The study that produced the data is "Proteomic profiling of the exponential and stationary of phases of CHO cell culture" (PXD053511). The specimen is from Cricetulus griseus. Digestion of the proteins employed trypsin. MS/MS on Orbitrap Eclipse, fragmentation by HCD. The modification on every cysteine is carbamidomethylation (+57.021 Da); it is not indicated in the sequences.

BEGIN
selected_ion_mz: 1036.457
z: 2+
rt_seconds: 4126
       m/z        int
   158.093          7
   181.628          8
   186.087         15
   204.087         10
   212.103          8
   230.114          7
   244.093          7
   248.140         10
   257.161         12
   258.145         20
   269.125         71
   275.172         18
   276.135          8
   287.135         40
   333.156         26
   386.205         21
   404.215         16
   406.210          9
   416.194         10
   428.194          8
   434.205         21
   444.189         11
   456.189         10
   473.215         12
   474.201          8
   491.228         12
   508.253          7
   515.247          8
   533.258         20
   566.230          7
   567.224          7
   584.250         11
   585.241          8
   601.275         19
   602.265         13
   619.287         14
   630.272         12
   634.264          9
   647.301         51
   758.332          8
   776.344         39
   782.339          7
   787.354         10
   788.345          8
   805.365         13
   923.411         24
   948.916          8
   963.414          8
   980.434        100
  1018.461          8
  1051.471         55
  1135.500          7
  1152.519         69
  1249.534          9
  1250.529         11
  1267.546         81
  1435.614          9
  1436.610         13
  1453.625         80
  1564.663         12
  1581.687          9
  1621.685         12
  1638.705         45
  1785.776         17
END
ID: GTQFGQWDTAGFENEEQK 0.99
Calculated mass: 2070.8919 Da; Precursor neutral mass: 2070.899 Da
Labelled peaks: internal GQ-CO = 158.093; internal GQ = 186.087; internal TQ-H2O = 212.103; internal TQ = 230.114; internal EN = 244.093; internal QF-CO = 248.140; y2-H2O = 257.161; y2-NH3 = 258.145; b3-H2O = 269.125; y2 = 275.172; internal QF = 276.135; b3 = 287.135; internal QFG = 333.156; y3-H2O = 386.205; y3 = 404.215; a4 = 406.210; b4-H2O = 416.194; b4 = 434.205; b5-H2O = 473.215; b5-NH3 = 474.201; b5 = 491.228; y4-H2O = 515.247; y4 = 533.258; b6-H2O = 601.275; b6 = 619.287; y5-NH3 = 630.272; y5 = 647.301; y6-H2O = 758.332; y6 = 776.344; y13-H2O(2+) = 782.339; b7-H2O = 787.354; b7-NH3 = 788.345; b7 = 805.365; y7 = 923.411; y16-NH3(2+) = 948.916; y8-NH3 = 963.414; y8 = 980.434; y9 = 1051.471; y10-NH3 = 1135.500; y10 = 1152.519; y11-H2O = 1249.534; y11-NH3 = 1250.529; y11 = 1267.546; y12-H2O = 1435.614; y12-NH3 = 1436.610; y12 = 1453.625; y13-NH3 = 1564.663; y13 = 1581.687; y14-NH3 = 1621.685; y14 = 1638.705; y15 = 1785.776